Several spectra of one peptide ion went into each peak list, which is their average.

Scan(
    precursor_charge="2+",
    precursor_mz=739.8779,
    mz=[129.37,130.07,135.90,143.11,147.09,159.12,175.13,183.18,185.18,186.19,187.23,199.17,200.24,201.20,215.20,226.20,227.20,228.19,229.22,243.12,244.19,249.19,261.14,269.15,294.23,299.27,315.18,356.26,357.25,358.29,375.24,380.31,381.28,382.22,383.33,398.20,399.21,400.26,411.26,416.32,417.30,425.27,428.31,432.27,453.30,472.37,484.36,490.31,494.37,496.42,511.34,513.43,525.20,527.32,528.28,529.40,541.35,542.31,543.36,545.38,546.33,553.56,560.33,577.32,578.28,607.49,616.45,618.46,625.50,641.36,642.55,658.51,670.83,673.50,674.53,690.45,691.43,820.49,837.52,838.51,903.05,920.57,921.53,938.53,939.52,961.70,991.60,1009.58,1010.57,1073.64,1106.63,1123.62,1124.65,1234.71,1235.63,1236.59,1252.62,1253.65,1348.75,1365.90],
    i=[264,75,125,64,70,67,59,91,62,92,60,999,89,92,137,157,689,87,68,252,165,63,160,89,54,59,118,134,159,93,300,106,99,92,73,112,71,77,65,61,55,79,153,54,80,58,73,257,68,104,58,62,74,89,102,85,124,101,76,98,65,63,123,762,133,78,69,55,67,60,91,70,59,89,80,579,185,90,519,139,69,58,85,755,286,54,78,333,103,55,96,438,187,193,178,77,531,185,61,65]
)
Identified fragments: 147.09 (y1), 261.14 (y2), 375.24 (y3), 490.31 (y4), 577.32 (y5), 690.45 (y6), 837.52 (y7), 938.53 (y8), 1009.58 (y9), 1123.62 (y10), 1252.62 (y11), 227.20 (b2), 356.26 (b3), 541.35 (b5), 642.55 (b6), 130.07 (y1-NH3), 243.12 (y2-H2O), 357.25 (y3-H2O), 472.37 (y4-H2O), 560.33 (y5-NH3), 820.49 (y7-NH3), 920.57 (y8-H2O), 921.53 (y8-NH3), 991.60 (y9-H2O), 496.42 (y9-H2O 2+), 1348.75 (y12-NH3), 453.30 (b4-NH3), 625.50 (b6-NH3), 199.17 (a2), 513.43 (a5), 961.70 (a9), 578.28 (y5 iso1), 691.43 (y6 iso1), 838.51 (y7 iso1), 939.52 (y8 iso1), 1010.57 (y9 iso1), 1124.65 (y10 iso1), 1253.65 (y11 iso1)
Top hit: ILENATFLSDNNK, probability 0.99
Elemental formula: C64H103N17O23 | Monoisotopic mass: 1477.7413 Da | Intensity explained: 63%

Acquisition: The sample was prepared from Zea mays. Method used for fragmentation: HCD. The fragment scans are low resolution (about ±0.5 m/z).